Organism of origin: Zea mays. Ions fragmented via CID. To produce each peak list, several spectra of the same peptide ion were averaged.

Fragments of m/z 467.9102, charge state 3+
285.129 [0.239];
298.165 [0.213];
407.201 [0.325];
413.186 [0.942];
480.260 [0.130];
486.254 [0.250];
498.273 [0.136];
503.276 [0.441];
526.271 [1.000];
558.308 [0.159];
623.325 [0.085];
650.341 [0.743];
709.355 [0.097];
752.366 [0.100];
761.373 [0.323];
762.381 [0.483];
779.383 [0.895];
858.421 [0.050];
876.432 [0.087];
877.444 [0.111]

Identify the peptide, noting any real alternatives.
{"FHQLPEFDQLK": "99%"}

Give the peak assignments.
285.129: b2
413.186: b3
486.254: y4-NH3
498.273: a4
503.276: y4
526.271: b4
623.325: b5
650.341: y5
752.366: b6
761.373: y6-H2O
779.383: y6
858.421: y7-H2O
876.432: y7